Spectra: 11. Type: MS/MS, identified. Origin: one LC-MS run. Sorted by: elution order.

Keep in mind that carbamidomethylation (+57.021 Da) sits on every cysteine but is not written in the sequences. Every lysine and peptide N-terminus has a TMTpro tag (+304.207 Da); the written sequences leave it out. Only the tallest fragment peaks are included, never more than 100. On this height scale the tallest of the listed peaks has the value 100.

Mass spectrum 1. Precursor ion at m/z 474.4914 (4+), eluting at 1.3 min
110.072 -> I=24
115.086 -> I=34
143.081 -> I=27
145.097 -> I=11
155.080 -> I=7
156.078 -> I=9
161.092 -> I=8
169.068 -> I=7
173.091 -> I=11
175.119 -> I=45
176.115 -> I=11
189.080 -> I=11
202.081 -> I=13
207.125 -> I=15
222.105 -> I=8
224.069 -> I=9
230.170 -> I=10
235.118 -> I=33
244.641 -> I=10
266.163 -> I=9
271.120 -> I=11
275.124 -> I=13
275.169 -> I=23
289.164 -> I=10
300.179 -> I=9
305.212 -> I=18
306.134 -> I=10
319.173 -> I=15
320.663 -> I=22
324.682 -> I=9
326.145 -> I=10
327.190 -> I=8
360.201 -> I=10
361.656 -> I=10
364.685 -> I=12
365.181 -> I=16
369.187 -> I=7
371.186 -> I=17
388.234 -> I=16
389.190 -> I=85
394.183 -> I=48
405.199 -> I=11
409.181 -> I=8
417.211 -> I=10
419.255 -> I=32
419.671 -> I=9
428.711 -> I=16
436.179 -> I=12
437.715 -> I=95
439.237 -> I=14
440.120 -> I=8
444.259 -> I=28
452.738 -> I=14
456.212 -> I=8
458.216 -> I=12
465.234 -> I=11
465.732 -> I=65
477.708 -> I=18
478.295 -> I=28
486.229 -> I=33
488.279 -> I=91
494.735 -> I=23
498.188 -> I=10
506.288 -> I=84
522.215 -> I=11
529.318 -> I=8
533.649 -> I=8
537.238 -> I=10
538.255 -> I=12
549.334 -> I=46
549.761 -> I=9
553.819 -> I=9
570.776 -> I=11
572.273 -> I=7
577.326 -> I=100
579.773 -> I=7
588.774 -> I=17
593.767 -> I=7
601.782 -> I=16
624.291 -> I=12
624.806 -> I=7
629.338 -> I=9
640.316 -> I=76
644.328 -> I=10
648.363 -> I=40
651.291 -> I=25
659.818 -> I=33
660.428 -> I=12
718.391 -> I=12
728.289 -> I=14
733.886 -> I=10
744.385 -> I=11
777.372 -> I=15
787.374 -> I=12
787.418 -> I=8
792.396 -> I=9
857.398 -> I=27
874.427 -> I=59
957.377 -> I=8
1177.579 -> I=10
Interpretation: GGSAAATSNPHHDNVR 0.99
PTMs: only the fixed ones
Calculated mass: 1893.9366 Da
Residues whose order the peaks leave open: G1-G2, H12-D13, N14-V15
Fragment assignments: 175.12 y1, 388.23 y3, 640.32 y5, 320.66 y5(2+), 777.37 y6, 389.19 y6(2+), 874.43 y7, 437.72 y7(2+), 494.74 y8(2+), 538.26 y9(2+), 588.77 y10(2+), 624.29 y11(2+), 659.82 y12(2+), 419.26 b2, 506.29 b3, 577.33 b4, 648.36 b5, 486.23 y4-17, 857.40 y7-17, 428.71 y7-18(2+), 579.77 y10-18(2+), 651.29 y12-17(2+), 488.28 b3-18, 478.30 a3, 549.33 a4, 115.09 internal AA-28, 143.08 internal AA, 145.10 internal AT-28, 155.08 internal AT-18, 173.09 internal AT, 202.08 internal SN, 207.13 internal PH-28, 235.12 internal PH, 275.12 internal HH, 110.07 imm. H, 305.21 whole tag

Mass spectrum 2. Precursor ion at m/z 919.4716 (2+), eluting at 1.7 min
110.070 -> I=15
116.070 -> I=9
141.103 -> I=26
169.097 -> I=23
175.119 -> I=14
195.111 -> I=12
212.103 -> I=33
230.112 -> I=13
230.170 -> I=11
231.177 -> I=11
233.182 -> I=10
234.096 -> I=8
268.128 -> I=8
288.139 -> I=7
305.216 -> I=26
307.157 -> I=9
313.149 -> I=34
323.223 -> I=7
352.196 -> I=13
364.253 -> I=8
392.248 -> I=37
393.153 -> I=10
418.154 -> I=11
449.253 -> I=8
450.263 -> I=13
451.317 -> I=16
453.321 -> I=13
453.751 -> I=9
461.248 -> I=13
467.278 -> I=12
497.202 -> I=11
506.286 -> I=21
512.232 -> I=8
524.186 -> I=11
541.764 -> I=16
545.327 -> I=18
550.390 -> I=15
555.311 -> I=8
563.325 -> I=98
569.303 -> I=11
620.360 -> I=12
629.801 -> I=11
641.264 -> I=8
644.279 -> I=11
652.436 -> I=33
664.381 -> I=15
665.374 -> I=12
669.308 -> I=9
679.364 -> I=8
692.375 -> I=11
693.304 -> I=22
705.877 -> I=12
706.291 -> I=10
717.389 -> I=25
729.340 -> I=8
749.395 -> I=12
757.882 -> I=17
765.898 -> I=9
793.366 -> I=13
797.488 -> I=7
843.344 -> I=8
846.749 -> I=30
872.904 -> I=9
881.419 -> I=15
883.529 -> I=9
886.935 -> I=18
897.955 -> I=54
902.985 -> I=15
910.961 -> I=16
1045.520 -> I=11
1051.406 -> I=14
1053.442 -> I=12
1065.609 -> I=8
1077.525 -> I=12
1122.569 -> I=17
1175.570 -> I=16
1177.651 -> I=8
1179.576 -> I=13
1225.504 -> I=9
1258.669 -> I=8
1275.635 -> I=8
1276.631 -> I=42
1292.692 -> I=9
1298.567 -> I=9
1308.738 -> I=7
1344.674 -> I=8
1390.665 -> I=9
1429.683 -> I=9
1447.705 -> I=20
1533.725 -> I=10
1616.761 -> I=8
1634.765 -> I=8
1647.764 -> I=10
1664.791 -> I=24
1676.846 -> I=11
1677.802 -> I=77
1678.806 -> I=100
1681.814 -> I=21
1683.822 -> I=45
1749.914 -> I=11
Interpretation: SGGGPGPSGSETPPPPR 0.90
PTMs: only the fixed ones
Calculated mass: 1836.9291 Da
Residues whose order the peaks leave open: G4-G6, P7-S10
Fragment assignments: 175.12 y1, 563.33 y5, 664.38 y6, 392.25 b1, 506.29 b3, 717.39 b6, 1045.52 b10, 1275.64 b12, 352.20 y3-17, 449.25 y4-17, 629.80 y13-17(2+), 1429.68 y16-17, 364.25 a1, 910.96 precursor-17(2+), 305.22 whole tag

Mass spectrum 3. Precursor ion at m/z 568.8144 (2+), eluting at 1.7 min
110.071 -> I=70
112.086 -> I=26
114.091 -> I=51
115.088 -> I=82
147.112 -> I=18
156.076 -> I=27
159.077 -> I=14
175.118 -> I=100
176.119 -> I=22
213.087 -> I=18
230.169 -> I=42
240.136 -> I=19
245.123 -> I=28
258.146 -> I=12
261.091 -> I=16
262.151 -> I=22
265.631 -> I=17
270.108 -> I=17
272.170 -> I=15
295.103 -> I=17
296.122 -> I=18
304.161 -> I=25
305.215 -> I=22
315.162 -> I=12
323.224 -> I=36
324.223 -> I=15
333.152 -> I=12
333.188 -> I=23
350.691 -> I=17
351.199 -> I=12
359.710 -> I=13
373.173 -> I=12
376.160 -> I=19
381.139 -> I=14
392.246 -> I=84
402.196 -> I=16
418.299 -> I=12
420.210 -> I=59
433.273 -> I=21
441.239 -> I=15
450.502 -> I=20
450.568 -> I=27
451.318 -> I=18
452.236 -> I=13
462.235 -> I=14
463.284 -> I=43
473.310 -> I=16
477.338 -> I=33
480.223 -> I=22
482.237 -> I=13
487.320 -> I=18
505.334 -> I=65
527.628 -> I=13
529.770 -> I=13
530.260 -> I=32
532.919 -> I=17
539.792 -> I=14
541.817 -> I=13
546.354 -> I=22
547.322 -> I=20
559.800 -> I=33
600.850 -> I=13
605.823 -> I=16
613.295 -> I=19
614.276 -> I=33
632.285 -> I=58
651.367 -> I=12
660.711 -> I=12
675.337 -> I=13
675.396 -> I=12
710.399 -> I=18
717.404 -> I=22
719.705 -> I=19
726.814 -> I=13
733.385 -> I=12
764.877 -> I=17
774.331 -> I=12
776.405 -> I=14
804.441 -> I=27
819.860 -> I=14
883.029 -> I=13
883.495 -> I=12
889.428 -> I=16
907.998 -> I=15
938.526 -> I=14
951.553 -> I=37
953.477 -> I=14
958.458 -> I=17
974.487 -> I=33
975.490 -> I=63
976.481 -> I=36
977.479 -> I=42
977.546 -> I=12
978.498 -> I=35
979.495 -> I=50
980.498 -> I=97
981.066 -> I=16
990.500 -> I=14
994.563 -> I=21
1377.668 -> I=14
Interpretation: LQEEASR 0.90
PTMs: only the fixed ones
Calculated mass: 1135.6158 Da
Residues whose order the peaks leave open: none
Fragment assignments: 175.12 y1, 262.15 y2, 333.19 y3, 462.24 y4, 418.30 b1, 546.35 b2, 675.40 b3, 804.44 b4, 245.12 y2-17, 559.80 precursor-18(2+), 112.09 imm. R-17, 305.22 whole tag

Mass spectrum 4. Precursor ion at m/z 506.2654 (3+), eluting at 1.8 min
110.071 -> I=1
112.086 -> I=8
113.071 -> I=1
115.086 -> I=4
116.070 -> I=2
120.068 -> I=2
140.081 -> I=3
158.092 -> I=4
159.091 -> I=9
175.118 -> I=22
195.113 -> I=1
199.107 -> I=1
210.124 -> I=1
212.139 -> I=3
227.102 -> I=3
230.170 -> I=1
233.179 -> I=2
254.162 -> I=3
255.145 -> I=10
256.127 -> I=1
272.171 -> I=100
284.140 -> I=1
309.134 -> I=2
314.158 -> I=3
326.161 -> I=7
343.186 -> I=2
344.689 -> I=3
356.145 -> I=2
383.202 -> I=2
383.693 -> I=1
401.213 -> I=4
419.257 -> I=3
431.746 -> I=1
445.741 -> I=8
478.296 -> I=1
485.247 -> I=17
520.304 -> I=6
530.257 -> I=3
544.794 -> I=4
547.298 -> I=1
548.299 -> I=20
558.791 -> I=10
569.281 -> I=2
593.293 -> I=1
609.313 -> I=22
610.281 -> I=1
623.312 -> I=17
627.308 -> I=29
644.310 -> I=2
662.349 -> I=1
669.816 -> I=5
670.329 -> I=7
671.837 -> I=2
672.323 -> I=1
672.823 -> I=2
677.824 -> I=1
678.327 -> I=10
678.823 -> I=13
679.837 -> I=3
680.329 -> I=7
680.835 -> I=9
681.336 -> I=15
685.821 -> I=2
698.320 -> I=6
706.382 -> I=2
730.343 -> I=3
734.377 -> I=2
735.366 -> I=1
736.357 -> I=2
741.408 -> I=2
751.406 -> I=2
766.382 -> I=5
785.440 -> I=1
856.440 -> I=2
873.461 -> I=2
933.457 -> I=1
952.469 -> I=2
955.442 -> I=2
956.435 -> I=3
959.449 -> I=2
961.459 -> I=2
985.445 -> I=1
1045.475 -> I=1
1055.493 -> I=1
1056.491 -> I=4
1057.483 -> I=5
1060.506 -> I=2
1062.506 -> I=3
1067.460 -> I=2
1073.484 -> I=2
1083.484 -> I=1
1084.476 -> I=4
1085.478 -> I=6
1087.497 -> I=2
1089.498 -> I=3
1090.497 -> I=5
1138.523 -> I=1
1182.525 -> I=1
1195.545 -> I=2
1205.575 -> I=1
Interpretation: GGEWRPEEPR 0.99
PTMs: only the fixed ones
Calculated mass: 1515.7755 Da
Residues whose order the peaks leave open: G1-G2
Fragment assignments: 175.12 y1, 272.17 y2, 401.21 y3, 530.26 y4, 627.31 y5, 314.16 y5(2+), 485.25 y7(2+), 419.26 b2, 548.30 b3, 734.38 b4, 445.74 b5(2+), 558.79 b7(2+), 623.31 b8(2+), 671.84 b9(2+), 158.09 y1-17, 254.16 y2-18, 255.15 y2-17, 383.20 y3-18, 610.28 y5-17, 766.38 y6-17, 383.69 y6-17(2+), 952.47 y7-17, 1138.52 y9-17, 520.30 a3, 706.38 a4, 199.11 internal PE-28, 227.10 internal PE, 343.19 internal WR, 356.15 internal PEE, 569.28 internal EWRP, 112.09 imm. R-17, 159.09 imm. W

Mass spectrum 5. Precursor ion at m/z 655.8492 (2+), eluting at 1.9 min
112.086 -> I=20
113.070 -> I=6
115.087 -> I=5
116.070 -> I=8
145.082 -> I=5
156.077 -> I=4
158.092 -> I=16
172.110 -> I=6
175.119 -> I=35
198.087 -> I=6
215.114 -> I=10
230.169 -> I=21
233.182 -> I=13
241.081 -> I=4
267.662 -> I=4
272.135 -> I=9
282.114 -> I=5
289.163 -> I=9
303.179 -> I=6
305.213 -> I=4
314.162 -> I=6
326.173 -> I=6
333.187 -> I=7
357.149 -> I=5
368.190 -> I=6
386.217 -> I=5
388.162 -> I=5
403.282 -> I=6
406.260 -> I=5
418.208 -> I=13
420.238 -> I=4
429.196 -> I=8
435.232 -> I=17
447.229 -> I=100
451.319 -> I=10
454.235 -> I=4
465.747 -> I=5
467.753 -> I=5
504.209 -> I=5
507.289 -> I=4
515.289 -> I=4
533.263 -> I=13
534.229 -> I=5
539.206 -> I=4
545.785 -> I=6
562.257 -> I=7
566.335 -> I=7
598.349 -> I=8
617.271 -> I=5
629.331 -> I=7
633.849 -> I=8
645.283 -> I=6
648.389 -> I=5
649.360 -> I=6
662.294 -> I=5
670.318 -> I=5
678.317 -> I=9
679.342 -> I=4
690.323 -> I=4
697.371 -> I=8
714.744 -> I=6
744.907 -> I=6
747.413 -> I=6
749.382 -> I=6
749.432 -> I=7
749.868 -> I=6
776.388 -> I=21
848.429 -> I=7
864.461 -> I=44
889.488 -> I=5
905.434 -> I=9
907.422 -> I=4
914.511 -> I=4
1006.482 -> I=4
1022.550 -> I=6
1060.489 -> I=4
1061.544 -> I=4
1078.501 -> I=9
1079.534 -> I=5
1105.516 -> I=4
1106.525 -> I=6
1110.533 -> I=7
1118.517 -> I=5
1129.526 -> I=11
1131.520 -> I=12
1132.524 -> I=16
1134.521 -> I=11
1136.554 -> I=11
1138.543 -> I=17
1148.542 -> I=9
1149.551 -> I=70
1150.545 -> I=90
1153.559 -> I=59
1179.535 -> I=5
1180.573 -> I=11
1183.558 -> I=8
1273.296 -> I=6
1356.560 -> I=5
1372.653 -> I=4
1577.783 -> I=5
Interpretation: TELTDASGGR 0.99
PTMs: only the fixed ones
Calculated mass: 1309.6798 Da
Residues whose order the peaks leave open: A6-S7
Fragment assignments: 175.12 y1, 289.16 y3, 447.23 y5, 562.26 y6, 776.39 y8, 905.43 y9, 406.26 b1, 648.39 b3, 749.43 b4, 864.46 b5, 158.09 y1-17, 215.11 y2-17, 272.14 y3-17, 645.28 y7-18, 1061.54 b8-18, 112.09 imm. R-17, 305.21 whole tag

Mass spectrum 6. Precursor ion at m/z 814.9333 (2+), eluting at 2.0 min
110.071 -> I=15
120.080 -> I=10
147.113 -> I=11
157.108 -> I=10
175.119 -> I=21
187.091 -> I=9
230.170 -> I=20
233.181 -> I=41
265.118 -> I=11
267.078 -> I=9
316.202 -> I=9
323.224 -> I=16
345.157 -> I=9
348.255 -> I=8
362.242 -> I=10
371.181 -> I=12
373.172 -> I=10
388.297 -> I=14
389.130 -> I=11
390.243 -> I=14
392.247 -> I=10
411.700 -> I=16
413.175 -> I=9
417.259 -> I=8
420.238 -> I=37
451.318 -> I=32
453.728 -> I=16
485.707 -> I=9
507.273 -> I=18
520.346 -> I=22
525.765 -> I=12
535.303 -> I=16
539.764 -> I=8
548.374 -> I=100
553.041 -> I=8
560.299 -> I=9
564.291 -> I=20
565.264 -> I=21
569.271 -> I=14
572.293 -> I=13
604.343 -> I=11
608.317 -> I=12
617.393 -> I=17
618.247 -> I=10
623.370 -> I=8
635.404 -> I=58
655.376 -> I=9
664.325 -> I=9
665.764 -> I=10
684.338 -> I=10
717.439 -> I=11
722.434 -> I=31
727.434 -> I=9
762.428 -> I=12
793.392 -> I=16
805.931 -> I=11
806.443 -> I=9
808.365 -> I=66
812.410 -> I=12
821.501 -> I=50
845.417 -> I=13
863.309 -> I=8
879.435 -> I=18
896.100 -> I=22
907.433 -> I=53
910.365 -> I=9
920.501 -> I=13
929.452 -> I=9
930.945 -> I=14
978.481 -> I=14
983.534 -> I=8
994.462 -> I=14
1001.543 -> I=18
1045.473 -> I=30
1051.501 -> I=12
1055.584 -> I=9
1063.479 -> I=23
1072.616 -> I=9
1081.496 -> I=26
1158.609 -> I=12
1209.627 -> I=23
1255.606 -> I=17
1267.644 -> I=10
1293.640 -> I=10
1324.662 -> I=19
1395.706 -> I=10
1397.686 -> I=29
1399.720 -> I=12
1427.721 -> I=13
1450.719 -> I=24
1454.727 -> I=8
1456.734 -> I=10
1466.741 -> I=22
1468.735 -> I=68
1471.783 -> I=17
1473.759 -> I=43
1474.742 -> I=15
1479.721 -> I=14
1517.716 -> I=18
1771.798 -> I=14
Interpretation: DSGEDVSSPK 0.99
PTMs: only the fixed ones
Calculated mass: 1627.8550 Da
Residues whose order the peaks leave open: E4-D5
Fragment assignments: 451.32 y1, 548.37 y2, 635.40 y3, 722.43 y4, 821.50 y5, 1209.63 y9, 420.24 b1, 507.27 b2, 564.29 b3, 808.37 b5, 907.43 b6, 994.46 b7, 1081.50 b8, 617.39 y3-18, 1063.48 b8-18, 392.25 a1, 879.44 a6, 805.93 precursor-18(2+), 389.13 internal SGED

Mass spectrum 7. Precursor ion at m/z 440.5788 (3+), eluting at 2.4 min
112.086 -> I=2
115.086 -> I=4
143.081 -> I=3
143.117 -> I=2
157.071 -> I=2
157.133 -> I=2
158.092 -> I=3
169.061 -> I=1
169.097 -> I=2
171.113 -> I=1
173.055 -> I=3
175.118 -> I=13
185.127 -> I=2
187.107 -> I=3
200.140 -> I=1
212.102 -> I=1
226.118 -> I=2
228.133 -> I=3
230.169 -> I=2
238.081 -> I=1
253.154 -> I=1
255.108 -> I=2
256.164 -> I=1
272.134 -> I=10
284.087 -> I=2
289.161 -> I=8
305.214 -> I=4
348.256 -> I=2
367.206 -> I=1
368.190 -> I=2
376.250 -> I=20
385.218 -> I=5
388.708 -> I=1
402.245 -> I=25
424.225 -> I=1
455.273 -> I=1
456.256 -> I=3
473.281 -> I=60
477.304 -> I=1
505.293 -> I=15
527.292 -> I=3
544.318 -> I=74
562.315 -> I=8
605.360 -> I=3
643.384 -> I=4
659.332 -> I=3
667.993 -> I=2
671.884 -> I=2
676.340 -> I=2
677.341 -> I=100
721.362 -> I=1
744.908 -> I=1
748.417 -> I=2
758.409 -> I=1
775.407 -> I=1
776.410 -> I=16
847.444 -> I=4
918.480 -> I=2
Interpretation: AEGDVAALNR 0.99
PTMs: only the fixed ones
Calculated mass: 1318.7166 Da
Residues whose order the peaks leave open: none
Fragment assignments: 175.12 y1, 289.16 y2, 402.25 y3, 473.28 y4, 544.32 y5, 643.38 y6, 758.41 y7, 376.25 b1, 505.29 b2, 562.32 b3, 677.34 b4, 776.41 b5, 847.44 b6, 918.48 b7, 158.09 y1-17, 272.13 y2-17, 385.22 y3-17, 455.27 y4-18, 456.26 y4-17, 527.29 y5-17, 659.33 b4-18, 348.26 a1, 748.42 a5, 115.09 internal AA-28, 143.08 internal AA, 143.12 internal VA-28, 157.13 internal AL-28, 171.11 internal VA, 173.06 internal GD, 185.13 internal AL, 200.14 internal LN-28, 228.13 internal LN, 256.16 internal AAL, 112.09 imm. R-17, 305.21 whole tag

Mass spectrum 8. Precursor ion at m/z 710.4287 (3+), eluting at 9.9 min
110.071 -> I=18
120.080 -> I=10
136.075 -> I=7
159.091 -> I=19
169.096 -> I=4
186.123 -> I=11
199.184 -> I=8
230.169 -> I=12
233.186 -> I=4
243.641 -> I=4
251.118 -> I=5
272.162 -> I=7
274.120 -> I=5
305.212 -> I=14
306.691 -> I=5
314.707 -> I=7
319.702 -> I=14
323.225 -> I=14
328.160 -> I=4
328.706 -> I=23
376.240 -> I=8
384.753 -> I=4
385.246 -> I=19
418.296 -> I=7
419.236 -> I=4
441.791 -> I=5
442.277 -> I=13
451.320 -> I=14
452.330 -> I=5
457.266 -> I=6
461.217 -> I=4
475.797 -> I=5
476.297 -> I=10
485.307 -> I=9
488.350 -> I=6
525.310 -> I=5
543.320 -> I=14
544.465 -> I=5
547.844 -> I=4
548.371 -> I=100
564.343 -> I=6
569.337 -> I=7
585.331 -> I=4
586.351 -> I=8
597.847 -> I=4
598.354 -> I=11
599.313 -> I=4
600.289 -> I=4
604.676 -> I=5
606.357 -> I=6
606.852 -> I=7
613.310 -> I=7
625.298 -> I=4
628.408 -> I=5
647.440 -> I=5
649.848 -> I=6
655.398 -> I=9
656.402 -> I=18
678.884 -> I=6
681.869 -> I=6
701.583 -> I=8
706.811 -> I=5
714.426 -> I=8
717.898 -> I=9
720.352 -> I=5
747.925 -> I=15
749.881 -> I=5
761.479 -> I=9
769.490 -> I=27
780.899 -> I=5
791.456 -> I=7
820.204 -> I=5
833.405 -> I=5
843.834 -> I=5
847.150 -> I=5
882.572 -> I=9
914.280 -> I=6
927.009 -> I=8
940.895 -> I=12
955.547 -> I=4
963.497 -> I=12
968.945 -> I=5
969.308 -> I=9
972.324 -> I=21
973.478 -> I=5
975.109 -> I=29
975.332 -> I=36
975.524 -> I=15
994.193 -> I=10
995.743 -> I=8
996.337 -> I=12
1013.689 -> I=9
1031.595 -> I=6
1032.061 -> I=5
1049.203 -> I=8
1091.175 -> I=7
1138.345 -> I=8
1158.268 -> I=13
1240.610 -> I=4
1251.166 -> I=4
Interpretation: HTIIISWGGVNVPK 0.99
PTMs: only the fixed ones
Calculated mass: 2128.2654 Da
Residues whose order the peaks leave open: W7-G8, G9-V10
Fragment assignments: 451.32 y1, 548.37 y2, 647.44 y3, 761.48 y4, 442.28 b1, 543.32 b2, 272.16 b2(2+), 656.40 b3, 328.71 b3(2+), 769.49 b4, 385.25 b4(2+), 882.57 b5, 441.79 b5(2+), 485.31 b6(2+), 606.85 b8(2+), 791.46 b12(2+), 525.31 b2-18, 319.70 b3-18(2+), 376.24 b4-18(2+), 476.30 b6-18(2+), 569.34 b7-18(2+), 597.85 b8-18(2+), 628.41 a3, 328.16 internal GGVN, 110.07 imm. H, 159.09 imm. W, 305.21 whole tag

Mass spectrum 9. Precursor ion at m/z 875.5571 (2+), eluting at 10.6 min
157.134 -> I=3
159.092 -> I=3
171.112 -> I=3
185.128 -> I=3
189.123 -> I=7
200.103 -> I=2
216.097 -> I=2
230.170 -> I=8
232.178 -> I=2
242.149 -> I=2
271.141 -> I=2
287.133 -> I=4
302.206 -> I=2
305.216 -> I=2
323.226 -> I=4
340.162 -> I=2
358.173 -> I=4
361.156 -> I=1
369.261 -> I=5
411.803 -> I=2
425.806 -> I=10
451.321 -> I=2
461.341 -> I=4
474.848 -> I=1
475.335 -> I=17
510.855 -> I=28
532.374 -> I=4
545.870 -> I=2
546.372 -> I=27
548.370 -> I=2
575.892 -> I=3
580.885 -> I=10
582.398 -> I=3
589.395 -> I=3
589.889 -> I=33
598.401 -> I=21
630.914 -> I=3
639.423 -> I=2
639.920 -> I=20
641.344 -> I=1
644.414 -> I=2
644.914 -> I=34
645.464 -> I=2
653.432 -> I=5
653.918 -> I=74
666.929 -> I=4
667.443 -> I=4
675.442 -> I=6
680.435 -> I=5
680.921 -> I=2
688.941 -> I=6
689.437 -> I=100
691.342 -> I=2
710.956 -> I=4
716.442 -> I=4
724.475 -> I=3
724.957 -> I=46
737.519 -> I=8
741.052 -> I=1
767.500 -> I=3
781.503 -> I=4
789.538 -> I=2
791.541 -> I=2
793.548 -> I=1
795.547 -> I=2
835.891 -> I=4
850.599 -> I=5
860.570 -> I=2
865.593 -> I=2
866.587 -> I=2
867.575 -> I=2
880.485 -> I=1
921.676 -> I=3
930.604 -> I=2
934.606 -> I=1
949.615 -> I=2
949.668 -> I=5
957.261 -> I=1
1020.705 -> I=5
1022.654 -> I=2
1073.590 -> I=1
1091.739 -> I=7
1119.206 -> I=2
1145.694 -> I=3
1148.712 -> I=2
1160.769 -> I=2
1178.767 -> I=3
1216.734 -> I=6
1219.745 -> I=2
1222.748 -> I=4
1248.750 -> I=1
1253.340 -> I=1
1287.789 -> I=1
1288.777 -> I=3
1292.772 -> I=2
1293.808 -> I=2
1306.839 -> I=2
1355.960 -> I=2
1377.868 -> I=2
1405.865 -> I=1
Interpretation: KLVAASQAALGL 0.99
PTMs: only the fixed ones
Calculated mass: 1749.1010 Da
Residues whose order the peaks leave open: G11-L12
Fragment assignments: 189.12 y2, 302.21 y3, 737.52 b1, 850.60 b2, 949.67 b3, 1020.71 b4, 1091.74 b5, 1178.77 b6, 589.89 b6(2+), 1306.84 b7, 653.92 b7(2+), 1377.87 b8, 689.44 b8(2+), 724.96 b9(2+), 781.50 b10(2+), 171.11 y2-18, 1160.77 b6-18, 580.89 b6-18(2+), 644.91 b7-18(2+), 680.44 b8-18(2+), 680.92 b8-17(2+), 716.44 b9-17(2+), 921.68 a3, 157.13 internal AL-28, 185.13 internal AL, 200.10 internal QA, 216.10 internal SQ, 242.15 internal VAA, 271.14 internal QAA, 287.13 internal ASQ, 358.17 internal AASQ, 305.22 whole tag

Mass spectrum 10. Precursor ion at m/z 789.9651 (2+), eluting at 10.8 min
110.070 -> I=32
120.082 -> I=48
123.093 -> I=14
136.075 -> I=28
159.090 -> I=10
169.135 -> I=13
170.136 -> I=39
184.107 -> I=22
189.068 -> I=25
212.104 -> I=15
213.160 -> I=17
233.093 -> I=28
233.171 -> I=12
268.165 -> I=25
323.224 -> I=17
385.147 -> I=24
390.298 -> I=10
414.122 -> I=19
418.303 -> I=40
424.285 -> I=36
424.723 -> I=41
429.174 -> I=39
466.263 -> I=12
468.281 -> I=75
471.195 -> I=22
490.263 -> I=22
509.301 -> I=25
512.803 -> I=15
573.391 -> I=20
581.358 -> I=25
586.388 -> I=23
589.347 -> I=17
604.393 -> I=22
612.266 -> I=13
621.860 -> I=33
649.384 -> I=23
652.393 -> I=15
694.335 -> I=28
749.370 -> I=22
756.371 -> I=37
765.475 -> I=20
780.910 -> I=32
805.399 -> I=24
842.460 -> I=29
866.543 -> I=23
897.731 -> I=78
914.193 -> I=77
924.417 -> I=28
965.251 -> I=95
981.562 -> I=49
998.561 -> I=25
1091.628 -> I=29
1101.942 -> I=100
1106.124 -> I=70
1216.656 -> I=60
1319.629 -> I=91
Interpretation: YIAITMMK 0.90
PTMs: only the fixed ones
Calculated mass: 1577.9170 Da
Residues whose order the peaks leave open: T5-K8
Fragment assignments: 998.56 y6, 468.28 b1, 581.36 b2, 652.39 b3, 765.48 b4, 136.08 imm. Y

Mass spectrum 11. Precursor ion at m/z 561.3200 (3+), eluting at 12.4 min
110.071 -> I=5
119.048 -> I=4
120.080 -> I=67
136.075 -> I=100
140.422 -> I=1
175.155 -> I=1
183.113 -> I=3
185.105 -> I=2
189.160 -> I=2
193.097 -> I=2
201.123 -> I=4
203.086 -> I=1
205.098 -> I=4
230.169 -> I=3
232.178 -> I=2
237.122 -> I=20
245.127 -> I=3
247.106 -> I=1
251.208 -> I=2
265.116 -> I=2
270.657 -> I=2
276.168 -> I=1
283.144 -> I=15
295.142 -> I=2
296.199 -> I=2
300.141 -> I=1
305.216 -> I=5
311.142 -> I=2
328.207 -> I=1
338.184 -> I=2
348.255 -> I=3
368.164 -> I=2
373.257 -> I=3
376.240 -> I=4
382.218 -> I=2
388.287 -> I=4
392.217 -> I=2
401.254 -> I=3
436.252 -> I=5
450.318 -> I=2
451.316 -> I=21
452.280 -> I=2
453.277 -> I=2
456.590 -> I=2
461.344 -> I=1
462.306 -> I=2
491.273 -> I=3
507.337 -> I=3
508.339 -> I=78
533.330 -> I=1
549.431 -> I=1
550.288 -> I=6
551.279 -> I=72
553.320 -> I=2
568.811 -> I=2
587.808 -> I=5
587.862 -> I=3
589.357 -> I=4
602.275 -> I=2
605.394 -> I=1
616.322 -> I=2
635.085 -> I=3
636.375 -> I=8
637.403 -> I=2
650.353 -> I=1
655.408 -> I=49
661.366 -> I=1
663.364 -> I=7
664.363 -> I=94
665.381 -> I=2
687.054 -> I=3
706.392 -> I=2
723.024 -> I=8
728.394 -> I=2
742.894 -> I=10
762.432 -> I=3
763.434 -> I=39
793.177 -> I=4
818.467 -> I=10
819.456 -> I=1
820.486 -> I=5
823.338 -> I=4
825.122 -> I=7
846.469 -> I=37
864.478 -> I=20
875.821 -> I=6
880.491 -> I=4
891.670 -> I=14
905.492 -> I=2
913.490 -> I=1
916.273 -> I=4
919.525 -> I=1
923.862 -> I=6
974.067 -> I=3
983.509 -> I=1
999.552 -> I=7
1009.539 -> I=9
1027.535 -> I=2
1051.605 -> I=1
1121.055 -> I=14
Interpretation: MDLVTYFGK 0.99
PTMs: only the fixed ones
Calculated mass: 1680.9406 Da
Residues whose order the peaks leave open: none
Fragment assignments: 451.32 y1, 508.34 y2, 655.41 y3, 328.21 y3(2+), 818.47 y4, 919.53 y5, 436.25 b1, 551.28 b2, 664.36 b3, 763.43 b4, 864.48 b5, 1027.54 b6, 846.47 b5-18, 1009.54 b6-18, 636.38 a3, 999.55 a6, 183.11 internal VT-18, 201.12 internal VT, 205.10 internal FG, 237.12 internal TY-28, 247.11 internal TY-18, 265.12 internal TY, 120.08 imm. F, 136.08 imm. Y

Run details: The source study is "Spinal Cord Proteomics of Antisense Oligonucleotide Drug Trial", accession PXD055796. The sample derives from Homo sapiens. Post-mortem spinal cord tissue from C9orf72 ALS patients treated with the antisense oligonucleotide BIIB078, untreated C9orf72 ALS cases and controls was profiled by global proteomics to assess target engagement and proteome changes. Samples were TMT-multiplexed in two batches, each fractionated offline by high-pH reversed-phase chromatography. Conditions of this sample: run type: fraction series; material: spinal cord tissue; extract: high-pH reversed-phase peptide fraction; fraction: 43. Digestion was done with trypsin. Fragment spectra were generated by HCD and measured on Orbitrap Astral.